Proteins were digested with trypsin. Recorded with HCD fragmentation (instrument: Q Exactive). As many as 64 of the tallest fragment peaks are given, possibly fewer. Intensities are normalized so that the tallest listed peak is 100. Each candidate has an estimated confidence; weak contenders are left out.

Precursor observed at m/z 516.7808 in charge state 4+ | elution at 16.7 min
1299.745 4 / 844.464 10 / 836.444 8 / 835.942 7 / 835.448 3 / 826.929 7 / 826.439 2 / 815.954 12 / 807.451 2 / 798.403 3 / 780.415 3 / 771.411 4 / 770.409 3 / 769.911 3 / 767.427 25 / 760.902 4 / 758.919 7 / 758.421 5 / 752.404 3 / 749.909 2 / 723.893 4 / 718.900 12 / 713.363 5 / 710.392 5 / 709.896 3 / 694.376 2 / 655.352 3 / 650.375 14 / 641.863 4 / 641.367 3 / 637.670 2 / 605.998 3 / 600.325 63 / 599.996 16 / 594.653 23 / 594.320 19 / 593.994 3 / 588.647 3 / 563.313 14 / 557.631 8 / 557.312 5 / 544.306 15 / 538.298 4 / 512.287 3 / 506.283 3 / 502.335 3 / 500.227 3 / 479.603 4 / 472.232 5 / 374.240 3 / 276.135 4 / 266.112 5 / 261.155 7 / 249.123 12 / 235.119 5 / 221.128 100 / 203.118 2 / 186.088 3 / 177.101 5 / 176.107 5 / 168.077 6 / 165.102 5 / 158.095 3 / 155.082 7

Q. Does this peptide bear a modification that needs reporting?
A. No, none.

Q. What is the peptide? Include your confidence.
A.
- TFQGPPHGIQVERDKLNK - 99%

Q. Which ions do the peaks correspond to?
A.
155.082,GP internal
186.088,QG internal
221.128,a2
235.119,PH internal
249.123,b2
261.155,y2
276.135,FQ internal
374.240,y3
479.603,y12+++
502.335,y4
544.306,y14+++
563.313,y15+++
605.998,y16+++
641.367,y11-H2O++
641.863,y11-NH3++
650.375,y11++
709.896,y12-H2O++
710.392,y12-NH3++
718.900,y12++
758.421,y13-H2O++
758.919,y13-NH3++
767.427,y13++
815.954,y14++
844.464,y15++
1299.745,y11

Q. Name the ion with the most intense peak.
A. The ion observed at m/z 221.128 is a2. It represents the first 2 residues (TF), charge 1+, minus CO.

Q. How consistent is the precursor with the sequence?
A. The calculated m/z is 516.7801, so the error is +1.4 ppm.

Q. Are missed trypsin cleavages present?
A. 2 found, after R13 and K15.